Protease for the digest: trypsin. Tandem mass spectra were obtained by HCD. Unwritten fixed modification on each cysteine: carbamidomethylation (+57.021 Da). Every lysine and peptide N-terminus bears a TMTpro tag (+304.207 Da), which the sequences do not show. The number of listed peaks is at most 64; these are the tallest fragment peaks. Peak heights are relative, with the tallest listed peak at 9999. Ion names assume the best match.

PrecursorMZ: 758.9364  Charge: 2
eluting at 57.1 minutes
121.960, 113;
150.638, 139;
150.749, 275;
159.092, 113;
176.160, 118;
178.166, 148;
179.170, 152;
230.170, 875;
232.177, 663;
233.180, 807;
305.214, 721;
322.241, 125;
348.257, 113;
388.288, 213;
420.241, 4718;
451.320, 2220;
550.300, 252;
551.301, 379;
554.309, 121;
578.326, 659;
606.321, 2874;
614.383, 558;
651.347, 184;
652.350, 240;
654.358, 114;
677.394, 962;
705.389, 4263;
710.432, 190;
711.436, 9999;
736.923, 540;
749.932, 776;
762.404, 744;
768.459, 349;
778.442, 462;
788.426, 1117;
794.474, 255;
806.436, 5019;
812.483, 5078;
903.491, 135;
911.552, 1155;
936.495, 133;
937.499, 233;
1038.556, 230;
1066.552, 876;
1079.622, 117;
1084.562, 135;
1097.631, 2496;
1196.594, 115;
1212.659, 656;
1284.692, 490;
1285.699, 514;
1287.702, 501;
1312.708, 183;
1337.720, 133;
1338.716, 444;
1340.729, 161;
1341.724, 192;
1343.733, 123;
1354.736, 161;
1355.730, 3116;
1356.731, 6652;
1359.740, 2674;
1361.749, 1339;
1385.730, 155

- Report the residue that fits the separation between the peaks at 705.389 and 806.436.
  The residue matching the gap of 101.047 is threonine (T), residue mass 101.048.

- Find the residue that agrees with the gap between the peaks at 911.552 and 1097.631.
  The gap is 186.079, which matches tryptophan (W), residue mass 186.079.

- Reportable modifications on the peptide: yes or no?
  No, nothing to report.

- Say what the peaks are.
  451.320 y1, 614.383 y2, 711.436 y3, 812.483 y4, 911.552 y5, 1097.631 y6, 420.241 b1, 606.321 b2, 705.389 b3, 806.436 b4, 903.491 b5, 1066.552 b6, 794.474 y4-H2O, 1079.622 y6-H2O, 788.426 b4-H2O, 578.326 a2, 677.394 a3, 778.442 a4, 1038.556 a6, 749.932 p-H2O++, 159.092 imm(W), 305.214 cleaved tag

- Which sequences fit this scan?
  {"DWVTPYK": "99%"}

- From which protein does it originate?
  Anaphase-promoting complex subunit 5 (Anapc5, Q8BTZ4), residues 16 to 22.

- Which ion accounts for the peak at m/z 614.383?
  m/z 614.383 is assigned as y2, that is, the last 2 residues (YK), charge 1+.

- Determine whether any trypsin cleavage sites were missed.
  No, none.